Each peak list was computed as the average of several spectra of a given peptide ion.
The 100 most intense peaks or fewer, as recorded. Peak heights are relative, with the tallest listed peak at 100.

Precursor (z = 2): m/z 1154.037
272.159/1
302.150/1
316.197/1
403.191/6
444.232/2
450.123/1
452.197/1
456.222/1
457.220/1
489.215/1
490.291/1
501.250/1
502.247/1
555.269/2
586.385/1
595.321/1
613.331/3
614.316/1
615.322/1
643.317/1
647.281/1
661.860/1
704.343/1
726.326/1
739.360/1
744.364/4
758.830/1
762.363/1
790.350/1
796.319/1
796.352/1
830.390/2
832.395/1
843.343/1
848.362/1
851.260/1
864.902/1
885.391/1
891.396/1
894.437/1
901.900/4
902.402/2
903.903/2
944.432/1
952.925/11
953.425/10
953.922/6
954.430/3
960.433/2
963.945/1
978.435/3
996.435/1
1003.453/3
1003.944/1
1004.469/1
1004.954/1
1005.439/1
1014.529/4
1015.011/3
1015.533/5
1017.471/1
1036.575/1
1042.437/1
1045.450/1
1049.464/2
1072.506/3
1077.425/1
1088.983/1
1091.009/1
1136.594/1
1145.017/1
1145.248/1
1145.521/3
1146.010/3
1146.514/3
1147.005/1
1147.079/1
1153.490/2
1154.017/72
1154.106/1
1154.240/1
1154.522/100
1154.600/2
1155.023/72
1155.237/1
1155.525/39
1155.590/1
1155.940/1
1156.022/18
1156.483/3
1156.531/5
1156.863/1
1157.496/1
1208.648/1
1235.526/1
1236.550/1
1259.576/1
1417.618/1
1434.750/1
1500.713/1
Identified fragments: 444.232 y4; 501.250 y5 +G; 830.390 y9; 1072.506 y11 +LE; 952.925 y19^2; 1003.453 y20^2 +T; 302.150 b3 +MGI; 403.191 b4 +T; 613.331 b6 +PI; 744.364 b7 +M; 891.396 b8 +M(+15.99); 978.435 b9 +S; 1049.464 b10 +A; 1235.526 b12 +GE; 555.269 y6-17; 726.326 y8-17; 944.432 y19-17^2; 595.321 b6-18; 960.433 b9-18; 1145.017 precursor-18^2; 1145.521 precursor-17^2; 1154.017 precursor^2; 272.159 internal GIT; 489.215 internal PIMM(+15.99); 647.281 internal PIMM(+15.99)SA; 953.425 y19^2 M+1; 953.922 y19^2 M+2; 954.430 y19^2 M+3; 1003.944 y20^2 M+1; 1146.010 precursor-17^2 M+1; 1146.514 precursor-17^2 M+2; 1147.005 precursor-17^2 M+3; 1154.522 precursor^2 M+1; 1155.023 precursor^2 M+2; 1155.525 precursor^2 M+3; 1236.550 b12 M+1
Best candidate: MGITPIMM(+15.99)SAGELESGNAGEPAK (0.75); else MGITPIM(+15.99)MSAGELESGNAGEPAK (0.20)
The peaks do not settle the modification site.
Source protein: Ribulose bisphosphate carboxylase/oxygenase activase, chloroplastic (RCA1, Q9ZT00)

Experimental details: The sample was sourced from Zea mays. The fragments were produced by CID.